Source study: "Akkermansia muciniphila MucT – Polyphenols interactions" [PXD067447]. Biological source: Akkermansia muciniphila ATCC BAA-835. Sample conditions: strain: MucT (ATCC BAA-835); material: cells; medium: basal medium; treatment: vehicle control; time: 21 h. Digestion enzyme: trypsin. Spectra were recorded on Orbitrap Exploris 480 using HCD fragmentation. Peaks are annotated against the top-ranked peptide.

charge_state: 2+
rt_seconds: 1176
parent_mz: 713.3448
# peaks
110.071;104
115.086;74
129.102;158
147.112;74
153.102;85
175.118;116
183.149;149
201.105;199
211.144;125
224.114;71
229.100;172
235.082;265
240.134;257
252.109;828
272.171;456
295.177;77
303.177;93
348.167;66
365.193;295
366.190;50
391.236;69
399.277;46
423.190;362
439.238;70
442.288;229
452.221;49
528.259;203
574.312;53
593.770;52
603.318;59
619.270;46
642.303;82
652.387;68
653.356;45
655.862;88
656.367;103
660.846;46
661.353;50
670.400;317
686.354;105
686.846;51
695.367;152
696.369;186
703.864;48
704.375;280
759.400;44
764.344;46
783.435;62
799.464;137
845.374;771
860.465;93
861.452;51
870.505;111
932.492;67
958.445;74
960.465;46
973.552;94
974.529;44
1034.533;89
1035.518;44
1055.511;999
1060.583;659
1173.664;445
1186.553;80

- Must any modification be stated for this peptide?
  None.

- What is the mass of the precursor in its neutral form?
  M = (m/z − 1.00728) × 2 = 1424.675 Da.

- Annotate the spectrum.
  y1 +R at 175.12 | y3 +GA at 303.18 | y8 at 845.37 | y8 2+ at 423.19 | y10 +PL at 1055.51 | y10 2+ at 528.26 | y11 +M at 1186.55 | y12 2+ +P at 642.30 | b3 +AAP at 240.13 | a2 at 115.09 | PMPL internal at 439.24

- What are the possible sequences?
  1) AAPMPLPESNDGAR | firm, 99%

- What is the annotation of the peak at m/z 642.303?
  The signal at m/z 642.303 is annotated y12 2+: the last 12 residues (PMPLPESNDGAR), charge 2+.

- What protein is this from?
  Beta-galactosidase (Amuc_1686, B2UM60), residues 18 to 31.

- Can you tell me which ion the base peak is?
  That peak, m/z 1055.511, is y10: the last 10 residues (PLPESNDGAR), charge 1+.